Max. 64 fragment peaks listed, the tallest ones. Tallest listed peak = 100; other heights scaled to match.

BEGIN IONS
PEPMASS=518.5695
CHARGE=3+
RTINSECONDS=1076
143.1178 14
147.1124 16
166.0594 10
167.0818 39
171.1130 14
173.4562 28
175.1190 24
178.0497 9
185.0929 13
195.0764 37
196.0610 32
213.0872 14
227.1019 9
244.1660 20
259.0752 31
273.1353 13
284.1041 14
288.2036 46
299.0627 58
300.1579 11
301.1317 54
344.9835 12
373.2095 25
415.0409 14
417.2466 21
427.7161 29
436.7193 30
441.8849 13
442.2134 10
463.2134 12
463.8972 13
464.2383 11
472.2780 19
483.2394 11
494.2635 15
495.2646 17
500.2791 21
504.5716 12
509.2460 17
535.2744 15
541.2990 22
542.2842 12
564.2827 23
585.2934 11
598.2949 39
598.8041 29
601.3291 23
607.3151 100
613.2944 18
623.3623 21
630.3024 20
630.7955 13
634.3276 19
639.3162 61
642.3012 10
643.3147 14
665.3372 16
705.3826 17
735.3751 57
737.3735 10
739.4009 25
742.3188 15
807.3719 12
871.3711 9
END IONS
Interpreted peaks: {"175.1190": "y1 +R", "288.2036": "y2 +I", "417.2466": "y3 +E", "564.2827": "y4 +M(ox)", "665.3372": "y5 +T", "639.3162": "y10^2", "601.3291": "y5-64", "607.3151": "y10-64^2", "630.3024": "y10-18^2", "630.7955": "y10-17^2", "213.0872": "b2-64", "259.0752": "b2-18", "742.3188": "b6-18", "871.3711": "b7-18"}
Best hit: EM(ox)PRTEETM(ox)EIR (prob. 0.99)
Formula: C61H104N18O25S2 | Theoretical neutral mass: 1552.6861 Da | Precursor mass error: +0.3 ppm | Cleavages seen: 6 of 11 | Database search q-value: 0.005 | Source protein: M42 glutamyl aminopeptidase (yhfE, D5RA41) | Precursor neutral mass: 1552.687 Da | Stretches of unproven order: E1-M2, P3-E7

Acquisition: Sample species: Fusobacterium nucleatum subsp. nucleatum ATCC 23726. Experimental condition: strain: ATCC 23726. Digestion protease: trypsin. These are HCD spectra acquired on Orbitrap Fusion.